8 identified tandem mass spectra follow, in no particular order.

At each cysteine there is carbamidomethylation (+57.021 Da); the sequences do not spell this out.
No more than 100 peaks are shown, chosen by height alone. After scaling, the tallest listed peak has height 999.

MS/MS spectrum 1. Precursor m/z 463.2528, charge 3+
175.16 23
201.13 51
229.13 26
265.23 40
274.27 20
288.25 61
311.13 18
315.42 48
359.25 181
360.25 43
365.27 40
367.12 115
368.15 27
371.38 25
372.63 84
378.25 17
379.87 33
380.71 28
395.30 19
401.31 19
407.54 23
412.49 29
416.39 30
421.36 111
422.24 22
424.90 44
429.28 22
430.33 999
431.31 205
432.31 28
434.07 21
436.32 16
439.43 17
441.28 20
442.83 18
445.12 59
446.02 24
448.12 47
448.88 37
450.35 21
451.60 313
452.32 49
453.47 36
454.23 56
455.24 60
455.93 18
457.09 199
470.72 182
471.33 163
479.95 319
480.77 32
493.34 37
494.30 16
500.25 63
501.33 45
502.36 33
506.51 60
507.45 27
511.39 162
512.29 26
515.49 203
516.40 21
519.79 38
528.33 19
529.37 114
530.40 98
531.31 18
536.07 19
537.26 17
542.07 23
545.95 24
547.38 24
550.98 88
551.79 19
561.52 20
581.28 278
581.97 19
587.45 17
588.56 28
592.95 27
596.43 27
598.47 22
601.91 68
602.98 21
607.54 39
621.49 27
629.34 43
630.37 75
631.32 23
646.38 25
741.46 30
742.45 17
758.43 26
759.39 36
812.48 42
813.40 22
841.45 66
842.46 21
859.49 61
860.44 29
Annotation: 175.16 = y1, 288.25 = y2, 359.25 = y3, 360.25 = y3 13C, 421.36 = b8-H2O^2+, 430.33 = y4, 431.31 = y4 13C, 470.72 = b9-H2O^2+, 479.95 = b9^2+, 500.25 = b5, 511.39 = y5-H2O, 512.29 = y5-H2O 13C, 515.49 = b10^2+, 529.37 = y5, 550.98 = b11^2+, 629.34 = b6, 758.43 = b7, 759.39 = y7, 859.49 = b8, 860.44 = b8 13C
Matches:
1. KASNVEETVAALR (confidence 99%)

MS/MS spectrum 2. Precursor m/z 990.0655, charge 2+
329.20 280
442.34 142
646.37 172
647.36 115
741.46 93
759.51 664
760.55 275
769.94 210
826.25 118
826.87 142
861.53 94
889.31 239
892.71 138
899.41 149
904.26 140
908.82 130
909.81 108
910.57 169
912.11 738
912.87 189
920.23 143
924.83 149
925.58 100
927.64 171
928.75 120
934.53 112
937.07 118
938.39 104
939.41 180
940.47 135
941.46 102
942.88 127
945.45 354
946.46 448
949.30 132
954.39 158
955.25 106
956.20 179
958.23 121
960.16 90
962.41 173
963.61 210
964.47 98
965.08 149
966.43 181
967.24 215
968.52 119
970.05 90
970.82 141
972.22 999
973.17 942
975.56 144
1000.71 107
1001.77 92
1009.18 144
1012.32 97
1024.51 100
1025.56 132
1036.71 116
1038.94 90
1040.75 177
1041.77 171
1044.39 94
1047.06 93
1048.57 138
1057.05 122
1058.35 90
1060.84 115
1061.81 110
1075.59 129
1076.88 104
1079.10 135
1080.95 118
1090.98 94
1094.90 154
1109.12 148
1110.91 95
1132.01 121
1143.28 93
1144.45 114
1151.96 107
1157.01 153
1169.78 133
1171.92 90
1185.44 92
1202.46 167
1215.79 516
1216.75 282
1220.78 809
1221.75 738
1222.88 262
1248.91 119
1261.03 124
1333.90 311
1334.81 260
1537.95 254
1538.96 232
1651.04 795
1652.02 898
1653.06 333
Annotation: 329.20 = y4, 442.34 = y5, 646.37 = b7, 741.46 = b8-H2O, 759.51 = b8, 760.55 = b8 13C, 927.64 = b10, 928.75 = b10 13C, 1040.75 = b11, 1220.78 = y13, 1221.75 = y13 13C, 1333.90 = y14, 1334.81 = y14 13C, 1537.95 = b16, 1538.96 = b16 13C, 1651.04 = b17, 1652.02 = b17 13C
Matches:
1. AFALSGVLPALQQAGLLPAAA (confidence 90%)

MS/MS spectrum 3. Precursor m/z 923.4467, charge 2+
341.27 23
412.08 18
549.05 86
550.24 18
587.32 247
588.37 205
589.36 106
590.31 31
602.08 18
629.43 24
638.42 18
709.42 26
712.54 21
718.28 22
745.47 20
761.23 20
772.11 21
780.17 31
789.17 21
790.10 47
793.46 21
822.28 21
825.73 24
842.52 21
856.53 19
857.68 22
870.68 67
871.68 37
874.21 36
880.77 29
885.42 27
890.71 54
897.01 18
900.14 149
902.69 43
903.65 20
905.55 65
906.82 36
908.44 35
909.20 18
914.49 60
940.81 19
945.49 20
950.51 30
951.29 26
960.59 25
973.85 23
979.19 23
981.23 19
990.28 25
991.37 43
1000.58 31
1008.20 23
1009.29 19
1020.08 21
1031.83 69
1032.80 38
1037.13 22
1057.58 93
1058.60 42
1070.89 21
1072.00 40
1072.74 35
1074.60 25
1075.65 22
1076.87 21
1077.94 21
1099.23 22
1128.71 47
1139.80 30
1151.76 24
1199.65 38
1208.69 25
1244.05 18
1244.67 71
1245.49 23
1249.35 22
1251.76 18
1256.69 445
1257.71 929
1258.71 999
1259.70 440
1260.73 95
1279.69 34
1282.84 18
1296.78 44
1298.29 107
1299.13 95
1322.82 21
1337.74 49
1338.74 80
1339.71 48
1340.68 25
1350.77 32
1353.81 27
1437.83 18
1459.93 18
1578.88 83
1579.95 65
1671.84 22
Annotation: 629.43 = b7-H2O, 638.42 = y6, 709.42 = y7, 718.28 = b8, 885.42 = b11-H2O, 1000.58 = y10, 1057.58 = y11, 1058.60 = y11 13C, 1199.65 = y13, 1208.69 = b14, 1296.78 = y14, 1350.77 = b16, 1578.88 = y18, 1579.95 = y18 13C, 1671.84 = b19
Matches:
1. [Gln->pyro-Glu]-QRPAGGPAAGGSFAAASSFR (confidence 90%)

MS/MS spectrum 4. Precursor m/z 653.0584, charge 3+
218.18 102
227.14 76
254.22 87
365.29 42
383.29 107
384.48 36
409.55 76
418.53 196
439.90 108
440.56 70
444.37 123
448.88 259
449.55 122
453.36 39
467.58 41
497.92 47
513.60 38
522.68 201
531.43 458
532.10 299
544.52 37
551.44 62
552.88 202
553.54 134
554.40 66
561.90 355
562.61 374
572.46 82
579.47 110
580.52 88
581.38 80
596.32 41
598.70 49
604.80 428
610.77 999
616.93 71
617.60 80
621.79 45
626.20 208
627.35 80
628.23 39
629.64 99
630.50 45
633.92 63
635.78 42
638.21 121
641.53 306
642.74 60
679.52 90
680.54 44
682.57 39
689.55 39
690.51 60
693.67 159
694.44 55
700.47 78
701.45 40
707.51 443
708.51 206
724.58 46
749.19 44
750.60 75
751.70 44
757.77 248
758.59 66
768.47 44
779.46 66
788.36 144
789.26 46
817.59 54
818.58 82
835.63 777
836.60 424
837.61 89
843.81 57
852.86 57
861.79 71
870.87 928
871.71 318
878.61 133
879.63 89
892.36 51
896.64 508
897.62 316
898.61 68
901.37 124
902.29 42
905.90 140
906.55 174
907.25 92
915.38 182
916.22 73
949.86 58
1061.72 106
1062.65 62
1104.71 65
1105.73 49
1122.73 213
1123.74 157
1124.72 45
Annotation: 218.18 = y2, 254.22 = b2, 365.29 = b3-H2O, 383.29 = b3, 384.48 = b3 13C, 418.53 = b7^2+, 444.37 = y4, 448.88 = y8^2+, 513.60 = y9^2+, 531.43 = b9^2+, 561.90 = y10^2+, 572.46 = y5, 579.47 = b5, 604.80 = b16^3+, 626.20 = y11^2+, 629.64 = b11^2+, 679.52 = a6, 682.57 = y6-H2O, 693.67 = b12^2+, 700.47 = y6, 701.45 = y6 13C, 707.51 = b6, 708.51 = b6 13C, 757.77 = b13^2+, 788.36 = y14^2+, 817.59 = b7-H2O, 818.58 = b7-NH3, 835.63 = b7, 836.60 = b7 13C, 870.87 = b15^2+, 896.64 = y8, 897.62 = y8 13C, 901.37 = y16^2+, 1061.72 = b9, 1062.65 = b9 13C, 1122.73 = y10, 1123.74 = y10 13C
Matches:
1. RPEPVKKPEPVKKPEAK (confidence 90%)

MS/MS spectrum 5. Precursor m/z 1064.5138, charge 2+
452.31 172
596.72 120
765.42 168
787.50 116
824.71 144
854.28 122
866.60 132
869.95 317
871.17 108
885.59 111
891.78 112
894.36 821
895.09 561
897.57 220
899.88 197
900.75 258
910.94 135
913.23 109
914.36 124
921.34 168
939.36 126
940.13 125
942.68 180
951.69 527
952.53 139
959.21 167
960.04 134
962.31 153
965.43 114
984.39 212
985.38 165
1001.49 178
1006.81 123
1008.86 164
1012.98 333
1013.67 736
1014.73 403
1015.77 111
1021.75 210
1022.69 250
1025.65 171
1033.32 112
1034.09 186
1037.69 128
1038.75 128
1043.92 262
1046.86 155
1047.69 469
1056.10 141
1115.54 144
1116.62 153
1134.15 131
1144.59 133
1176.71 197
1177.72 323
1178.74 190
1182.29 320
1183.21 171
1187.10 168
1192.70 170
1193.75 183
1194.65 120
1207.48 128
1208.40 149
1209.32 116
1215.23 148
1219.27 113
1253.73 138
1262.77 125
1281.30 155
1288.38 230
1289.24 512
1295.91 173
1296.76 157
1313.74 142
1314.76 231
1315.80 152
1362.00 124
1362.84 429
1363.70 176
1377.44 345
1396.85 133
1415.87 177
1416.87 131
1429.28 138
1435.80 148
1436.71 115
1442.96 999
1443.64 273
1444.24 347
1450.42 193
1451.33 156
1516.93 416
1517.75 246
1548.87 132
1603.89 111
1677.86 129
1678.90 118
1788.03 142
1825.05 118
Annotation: 452.31 = y4, 765.42 = y7, 866.60 = y8, 894.36 = y16^2+, 1013.67 = y9, 1014.73 = y9 13C, 1115.54 = b10, 1176.71 = y10, 1262.77 = b11, 1313.74 = y11
Matches:
1. LNNPSSTTHYFTALEFASK (confidence 90%)

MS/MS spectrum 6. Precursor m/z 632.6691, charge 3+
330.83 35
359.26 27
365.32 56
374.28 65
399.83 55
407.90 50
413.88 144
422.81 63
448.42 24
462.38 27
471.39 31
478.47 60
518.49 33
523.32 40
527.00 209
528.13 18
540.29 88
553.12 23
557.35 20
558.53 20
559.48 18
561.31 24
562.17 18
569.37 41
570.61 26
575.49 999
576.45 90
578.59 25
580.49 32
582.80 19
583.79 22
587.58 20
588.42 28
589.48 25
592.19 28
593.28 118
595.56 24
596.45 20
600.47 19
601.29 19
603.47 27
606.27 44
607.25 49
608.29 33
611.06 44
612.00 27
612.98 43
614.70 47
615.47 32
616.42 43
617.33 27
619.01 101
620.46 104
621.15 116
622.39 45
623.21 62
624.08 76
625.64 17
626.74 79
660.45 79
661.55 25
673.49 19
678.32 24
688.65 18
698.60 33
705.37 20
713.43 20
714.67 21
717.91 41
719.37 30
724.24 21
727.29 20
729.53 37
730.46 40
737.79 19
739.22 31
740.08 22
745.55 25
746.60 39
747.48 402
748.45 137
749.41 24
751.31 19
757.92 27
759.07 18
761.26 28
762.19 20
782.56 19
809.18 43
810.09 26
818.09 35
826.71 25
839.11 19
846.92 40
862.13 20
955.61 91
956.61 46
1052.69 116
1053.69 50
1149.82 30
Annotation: 413.88 = b8-H2O^2+, 523.32 = b5, 527.00 = y12^2+, 575.49 = y13^2+, 616.42 = y6, 619.01 = y14^2+, 660.45 = b6, 661.55 = b6 13C, 747.48 = b7, 748.45 = b7 13C, 955.61 = y11, 956.61 = y11 13C, 1052.69 = y12, 1053.69 = y12 13C
Matches:
1. RPTPAHSPPPGAGGLATSPK (confidence 99%)

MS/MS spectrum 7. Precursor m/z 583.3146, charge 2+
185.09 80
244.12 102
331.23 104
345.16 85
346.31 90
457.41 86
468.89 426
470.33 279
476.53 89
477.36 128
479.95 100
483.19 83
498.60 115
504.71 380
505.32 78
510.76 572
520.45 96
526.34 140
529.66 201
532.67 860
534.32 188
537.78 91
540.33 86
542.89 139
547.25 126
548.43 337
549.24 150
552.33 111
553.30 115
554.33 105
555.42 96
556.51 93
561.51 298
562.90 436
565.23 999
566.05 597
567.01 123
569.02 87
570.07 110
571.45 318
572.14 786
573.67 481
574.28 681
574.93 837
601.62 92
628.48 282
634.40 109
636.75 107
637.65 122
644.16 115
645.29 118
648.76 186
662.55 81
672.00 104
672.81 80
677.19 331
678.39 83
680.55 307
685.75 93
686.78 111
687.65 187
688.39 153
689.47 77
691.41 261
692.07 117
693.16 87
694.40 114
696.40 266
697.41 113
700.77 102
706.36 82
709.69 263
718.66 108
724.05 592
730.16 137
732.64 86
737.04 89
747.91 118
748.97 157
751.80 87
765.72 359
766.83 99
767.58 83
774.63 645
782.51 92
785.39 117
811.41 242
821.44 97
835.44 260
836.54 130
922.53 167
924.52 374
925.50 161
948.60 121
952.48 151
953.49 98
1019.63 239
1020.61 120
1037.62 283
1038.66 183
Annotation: 244.12 = y2, 345.16 = y3, 470.33 = b4, 565.23 = y5, 574.28 = prec-H2O^2+, 696.40 = y6, 697.41 = y6 13C, 811.41 = y7, 821.44 = b7, 922.53 = b8, 924.52 = y8, 925.50 = y8 13C, 1019.63 = b9, 1020.61 = b9 13C, 1037.62 = y9, 1038.66 = y9 13C
Matches:
1. KLIDMGYTPK (confidence 99%)

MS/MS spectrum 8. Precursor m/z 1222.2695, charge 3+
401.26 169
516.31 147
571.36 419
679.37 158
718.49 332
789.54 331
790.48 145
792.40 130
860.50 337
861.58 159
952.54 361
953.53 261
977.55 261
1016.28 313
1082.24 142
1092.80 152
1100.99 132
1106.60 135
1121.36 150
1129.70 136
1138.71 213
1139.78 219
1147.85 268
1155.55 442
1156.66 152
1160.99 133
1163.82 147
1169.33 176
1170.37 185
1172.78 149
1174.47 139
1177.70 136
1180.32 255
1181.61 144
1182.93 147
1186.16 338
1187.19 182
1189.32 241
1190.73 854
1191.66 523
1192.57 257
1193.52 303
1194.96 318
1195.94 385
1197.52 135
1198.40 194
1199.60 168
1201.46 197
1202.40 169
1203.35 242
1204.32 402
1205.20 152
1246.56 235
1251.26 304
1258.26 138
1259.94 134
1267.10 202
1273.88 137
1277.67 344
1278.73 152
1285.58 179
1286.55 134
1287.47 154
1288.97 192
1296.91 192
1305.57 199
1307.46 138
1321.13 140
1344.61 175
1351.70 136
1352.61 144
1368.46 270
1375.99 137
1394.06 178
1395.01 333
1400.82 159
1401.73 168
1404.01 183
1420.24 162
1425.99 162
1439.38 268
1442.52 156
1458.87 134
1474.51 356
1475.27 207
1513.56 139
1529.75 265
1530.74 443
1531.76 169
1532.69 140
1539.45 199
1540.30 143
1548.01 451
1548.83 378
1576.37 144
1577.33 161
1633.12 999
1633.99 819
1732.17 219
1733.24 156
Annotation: 401.26 = y3, 571.36 = y5, 718.49 = y6, 789.54 = y7, 790.48 = y7 13C, 860.50 = y8, 861.58 = y8 13C, 977.55 = b9, 1190.73 = b11, 1191.66 = b11 13C, 1194.96 = y25^2+, 1259.94 = b26^2+, 1277.67 = b12, 1278.73 = b12 13C, 1305.57 = y13, 1474.51 = b31^2+, 1548.01 = b32^2+, 1576.37 = b33^2+, 1633.12 = b34^2+
Matches:
1. VLVYGDCAVNVSPSAADLAAIATTSADTAAAFGIEPR (confidence 90%)

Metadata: Derived from Chlamydomonas reinhardtii. Sample details: run type: fraction series; strain: UTEX 2337 (cell wall-less); material: whole cells; extract: nuclear extract (CelLytic PN kit); method: size exclusion fractionation (BioSep-SEC-s4000), Orbitrap Fusion; fraction: 34. Digestion protease: trypsin. The fragment scans are low resolution (about ±0.5 m/z).